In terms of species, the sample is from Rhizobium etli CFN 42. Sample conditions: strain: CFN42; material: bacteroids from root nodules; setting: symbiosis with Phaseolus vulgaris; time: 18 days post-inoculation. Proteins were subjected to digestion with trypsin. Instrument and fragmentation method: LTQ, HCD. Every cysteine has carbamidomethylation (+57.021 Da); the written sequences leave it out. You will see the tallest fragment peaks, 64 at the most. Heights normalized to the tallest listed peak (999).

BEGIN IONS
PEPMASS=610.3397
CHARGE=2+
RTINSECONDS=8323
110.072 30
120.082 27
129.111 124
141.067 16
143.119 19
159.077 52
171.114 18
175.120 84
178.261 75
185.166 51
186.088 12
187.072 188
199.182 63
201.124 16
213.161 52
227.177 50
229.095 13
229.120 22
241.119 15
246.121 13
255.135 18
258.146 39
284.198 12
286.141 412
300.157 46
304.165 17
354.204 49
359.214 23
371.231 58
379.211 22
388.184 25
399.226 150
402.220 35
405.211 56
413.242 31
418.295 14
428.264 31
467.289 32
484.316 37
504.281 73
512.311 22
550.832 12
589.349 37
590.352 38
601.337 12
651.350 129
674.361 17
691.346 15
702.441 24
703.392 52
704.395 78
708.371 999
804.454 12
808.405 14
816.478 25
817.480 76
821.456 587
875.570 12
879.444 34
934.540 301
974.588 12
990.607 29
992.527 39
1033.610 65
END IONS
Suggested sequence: GEVLLGFVTER
Conf.: confident
Also possible: nothing close
Molecular formula: C55H90N14O17; From protein: Anthranilate synthase (trpE, Q2K5P4); Residues: 89-99; Organism: Rhizobium etli
Peaks accounted for: 708.371 y6, 821.456 y7, 286.141 b3, 934.540 y8, 187.072 b2, 399.226 b4, 651.350 y5, 175.120 y1, 504.281 y4, 1033.610 y9, 199.182 int LL-CO, 371.231 a4, 405.211 y3, 159.077 a2, 213.161 int VL, 185.166 int VL-CO, 227.177 int LL, 258.146 a3, 484.316 a5, 120.082 immonium F, 388.184 y3-NH3, 512.311 b5, 229.120 int EV, 143.119 int LG-CO, 171.114 int LG, 304.165 y2, 201.124 int VT, 691.346 y6-NH3, 601.337 p-H2O²⁺, 284.198 int LLG